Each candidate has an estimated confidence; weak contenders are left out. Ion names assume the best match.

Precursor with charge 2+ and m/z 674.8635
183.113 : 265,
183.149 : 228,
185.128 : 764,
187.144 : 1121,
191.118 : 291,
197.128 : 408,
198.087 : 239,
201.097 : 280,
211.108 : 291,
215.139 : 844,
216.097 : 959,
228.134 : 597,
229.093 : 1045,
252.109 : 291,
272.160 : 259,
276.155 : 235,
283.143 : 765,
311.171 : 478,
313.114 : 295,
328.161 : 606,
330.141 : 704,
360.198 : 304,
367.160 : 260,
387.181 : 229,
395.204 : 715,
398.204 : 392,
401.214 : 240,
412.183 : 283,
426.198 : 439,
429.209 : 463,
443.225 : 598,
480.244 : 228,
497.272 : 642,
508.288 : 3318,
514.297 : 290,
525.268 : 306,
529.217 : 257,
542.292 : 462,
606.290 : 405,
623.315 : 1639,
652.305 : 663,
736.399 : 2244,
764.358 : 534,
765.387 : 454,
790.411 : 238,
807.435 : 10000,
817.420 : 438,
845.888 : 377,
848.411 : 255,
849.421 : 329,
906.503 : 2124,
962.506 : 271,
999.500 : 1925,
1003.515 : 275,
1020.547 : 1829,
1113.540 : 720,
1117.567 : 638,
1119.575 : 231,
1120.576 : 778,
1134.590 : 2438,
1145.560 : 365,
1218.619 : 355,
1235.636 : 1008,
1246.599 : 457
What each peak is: y(3) (395.204) | y(4) (508.288) | y(5) (623.315) | y(6) (736.399) | y(7) (807.435) | y(8) (906.503) | y(9) (1020.547) | y(10) (1134.590) | y(11) (1235.636) | b(2) (215.139) | b(4) (443.225) | b(5) (542.292) | y(5)-NH3 (606.290) | y(7)-NH3 (790.411) | y(9)-NH3 (1003.515) | y(10)-NH3 (1117.567) | y(11)-NH3 (1218.619) | b(2)-H2O (197.128) | b(3)-H2O (311.171) | b(4)-NH3 (426.198) | b(5)-NH3 (525.268) | a(2) (187.144) | a(5) (514.297) | internal AL (185.128) | internal TN-H2O (198.087) | internal NN-CO (201.097) | internal TN (216.097) | internal NN (229.093) | internal NNV (328.161) | internal TNN (330.141) | internal TNNV (429.209)
Ranking:
* ITNNVALDLGYR (99%)
Calculated mass: 1347.7147 Da
Precursor mass error: -1.6 ppm
Explained intensity: 72%
Backbone bonds with an ion: 9 of 11
Species: Chlorobaculum tepidum

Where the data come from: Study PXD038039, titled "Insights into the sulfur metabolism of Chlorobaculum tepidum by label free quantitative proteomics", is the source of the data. Organism: Chlorobaculum tepidum TLS. Recorded for this sample: material: whole cell lysate; time: 40 hours post incubation. Proteolytic enzyme: trypsin. Frag. method: HCD.